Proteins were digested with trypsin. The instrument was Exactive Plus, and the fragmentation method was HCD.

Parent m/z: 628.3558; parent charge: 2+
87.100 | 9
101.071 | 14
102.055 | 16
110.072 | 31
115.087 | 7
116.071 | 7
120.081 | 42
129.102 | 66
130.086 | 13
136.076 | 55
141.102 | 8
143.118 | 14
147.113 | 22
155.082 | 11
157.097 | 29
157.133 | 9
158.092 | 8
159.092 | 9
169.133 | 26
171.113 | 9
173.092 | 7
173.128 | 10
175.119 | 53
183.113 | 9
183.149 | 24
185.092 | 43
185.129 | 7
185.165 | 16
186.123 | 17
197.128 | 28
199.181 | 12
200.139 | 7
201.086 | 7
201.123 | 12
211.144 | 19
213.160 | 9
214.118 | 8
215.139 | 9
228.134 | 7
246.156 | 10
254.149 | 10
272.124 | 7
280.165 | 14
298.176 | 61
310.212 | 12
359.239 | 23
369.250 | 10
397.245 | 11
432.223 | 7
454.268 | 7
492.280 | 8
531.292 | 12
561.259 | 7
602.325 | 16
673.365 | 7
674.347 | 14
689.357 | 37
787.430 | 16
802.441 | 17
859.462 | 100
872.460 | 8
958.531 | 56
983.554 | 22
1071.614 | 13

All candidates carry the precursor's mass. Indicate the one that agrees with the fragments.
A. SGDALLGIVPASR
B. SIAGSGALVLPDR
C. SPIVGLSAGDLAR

Result: C, SPIVGLSAGDLAR. b and y ions matched: 1 for A, 2 for B and 14 for C.

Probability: 0.99
Marked peaks:
143.118,int GL-CO
157.097,a2
157.133,int LA-CO
158.092,y1-NH3
171.113,int GL
173.128,int LS-CO
175.119,y1
183.113,int LS-H2O
183.149,int PI-CO
185.092,b2
185.129,int LA
185.165,int IV-CO
201.123,int LS
211.144,int PI
213.160,int IV
246.156,y2
280.165,b3-H2O
298.176,b3
310.212,int PIV
359.239,y3
369.250,a4
397.245,b4
454.268,b5
531.292,y5
602.325,y6
689.357,y7
802.441,y8
859.462,y9
958.531,y10
1071.614,y11